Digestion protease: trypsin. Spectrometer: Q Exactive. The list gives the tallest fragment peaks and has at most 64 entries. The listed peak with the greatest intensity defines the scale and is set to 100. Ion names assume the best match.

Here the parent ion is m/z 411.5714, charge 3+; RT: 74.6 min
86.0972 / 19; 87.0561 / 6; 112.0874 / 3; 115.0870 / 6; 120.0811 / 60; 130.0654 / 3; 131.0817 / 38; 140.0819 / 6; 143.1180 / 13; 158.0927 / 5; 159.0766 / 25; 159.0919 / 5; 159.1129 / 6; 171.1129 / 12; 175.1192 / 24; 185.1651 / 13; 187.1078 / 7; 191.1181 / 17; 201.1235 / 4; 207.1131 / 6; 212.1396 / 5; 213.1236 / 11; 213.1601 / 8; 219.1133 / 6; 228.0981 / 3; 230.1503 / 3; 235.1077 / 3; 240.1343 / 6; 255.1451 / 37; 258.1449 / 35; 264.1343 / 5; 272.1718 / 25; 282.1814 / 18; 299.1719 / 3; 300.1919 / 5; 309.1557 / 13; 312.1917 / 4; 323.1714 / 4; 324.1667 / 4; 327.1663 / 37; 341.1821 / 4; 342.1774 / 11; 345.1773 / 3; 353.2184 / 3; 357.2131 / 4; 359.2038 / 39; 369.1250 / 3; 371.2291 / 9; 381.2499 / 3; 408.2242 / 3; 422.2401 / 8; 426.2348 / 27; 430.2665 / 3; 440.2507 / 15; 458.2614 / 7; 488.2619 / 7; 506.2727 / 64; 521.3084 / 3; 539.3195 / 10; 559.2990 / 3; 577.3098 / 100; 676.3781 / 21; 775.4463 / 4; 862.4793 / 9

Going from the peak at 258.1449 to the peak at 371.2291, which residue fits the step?
Observed 113.0842, residue mass 113.0841, matched to leucine or isoleucine (L/I).

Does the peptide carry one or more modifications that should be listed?
No, there is none to report.

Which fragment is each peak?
{"175.1192": "y1", "272.1718": "y2", "359.2038": "y3", "506.2727": "y4", "577.3098": "y5", "676.3781": "y6", "775.4463": "y7", "862.4793": "y8", "159.0766": "b2", "258.1449": "b3", "371.2291": "b4", "458.2614": "b5", "158.0927": "y1-NH3", "255.1451": "y2-NH3", "342.1774": "y3-NH3", "488.2619": "y4-H2O", "559.2990": "y5-H2O", "240.1343": "b3-H2O", "353.2184": "b4-H2O", "440.2507": "b5-H2O", "539.3195": "b6-H2O", "131.0817": "a2", "230.1503": "a3", "430.2665": "a5", "143.1180": "internal AV-CO", "159.1129": "internal SV-CO", "171.1129": "internal AV", "185.1651": "internal VL-CO", "187.1078": "internal SV", "191.1181": "internal AF-CO", "201.1235": "internal LS", "207.1131": "internal FS-CO", "213.1601": "internal VL", "219.1133": "internal AF", "235.1077": "internal FS", "282.1814": "internal VLS-H2O", "300.1919": "internal VLS", "357.2131": "internal SVVA", "86.0972": "immonium L/I", "112.0874": "immonium R-NH3", "120.0811": "immonium F"}

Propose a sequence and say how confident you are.
SAVLSVVAFSPR
ID confidence: 99%

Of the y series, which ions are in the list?
y1, y2, y3, y4, y5, y6, y7 and y8.

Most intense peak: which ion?
Peak at m/z 577.3098, assigned y5: the last 5 residues (AFSPR), charge 1+.

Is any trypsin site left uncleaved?
It has none.

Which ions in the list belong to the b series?
b2, b3, b4 and b5.